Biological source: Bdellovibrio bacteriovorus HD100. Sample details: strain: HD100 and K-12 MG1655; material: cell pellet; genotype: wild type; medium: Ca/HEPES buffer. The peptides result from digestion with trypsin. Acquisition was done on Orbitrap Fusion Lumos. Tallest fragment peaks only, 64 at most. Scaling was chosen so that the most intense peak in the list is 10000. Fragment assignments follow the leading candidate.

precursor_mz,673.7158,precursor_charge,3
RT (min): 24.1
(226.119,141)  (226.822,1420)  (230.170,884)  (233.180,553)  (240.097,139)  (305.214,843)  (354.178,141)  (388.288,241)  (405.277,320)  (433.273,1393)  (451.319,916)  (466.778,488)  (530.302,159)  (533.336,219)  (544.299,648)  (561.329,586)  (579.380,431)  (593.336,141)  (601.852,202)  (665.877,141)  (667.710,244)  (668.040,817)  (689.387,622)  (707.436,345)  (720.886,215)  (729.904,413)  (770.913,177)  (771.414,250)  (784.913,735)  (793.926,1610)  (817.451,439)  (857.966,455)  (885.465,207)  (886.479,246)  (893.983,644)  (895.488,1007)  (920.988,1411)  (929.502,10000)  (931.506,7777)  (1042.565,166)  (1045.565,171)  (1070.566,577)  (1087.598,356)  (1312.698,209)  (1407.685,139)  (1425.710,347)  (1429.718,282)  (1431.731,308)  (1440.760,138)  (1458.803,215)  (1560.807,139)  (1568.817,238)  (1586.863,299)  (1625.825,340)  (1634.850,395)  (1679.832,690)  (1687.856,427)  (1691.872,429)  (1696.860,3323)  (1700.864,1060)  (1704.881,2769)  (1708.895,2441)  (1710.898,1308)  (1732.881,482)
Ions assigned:
| m/z | ion |
|---|---|
| 451.32 | y1+ |
| 579.38 | y2+ |
| 707.44 | y3+ |
| 466.78 | y5++ |
| 601.85 | y7++ |
| 665.88 | y8++ |
| 1458.80 | y9+ |
| 729.90 | y9++ |
| 1586.86 | y10+ |
| 793.93 | y10++ |
| 433.27 | b1+ |
| 561.33 | b2+ |
| 689.39 | b3+ |
| 817.45 | b4+ |
| 1087.60 | b6+ |
| 544.30 | b6++ |
| 1312.70 | b8+ |
| 1440.76 | b9+ |
| 720.89 | b9++ |
| 1568.82 | b10+ |
| 784.91 | b10++ |
| 593.34 | y7-NH3++ |
| 1070.57 | b6-NH3+ |
| 405.28 | a1+ |
| 533.34 | a2+ |
| 667.71 | parent-H2O+++ |
| 668.04 | parent-NH3+++ |
| 354.18 | internal PQQ |
| 305.21 | tag ion |
Proposed sequence: (+304.21)-QQQQNRPQQQK(+304.21)
Estimated confidence: confident, 99%
Other possibilities: nothing close
Mods: a TMTpro tag on the N-terminus and a TMTpro tag on K11; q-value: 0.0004; Protein: 2Fe-2S ferredoxin-type domain-containing protein (Bd1190, Q6MNQ1); Species: Bdellovibrio bacteriovorus; Residues the ladder does not order: N5-R6, P7-Q8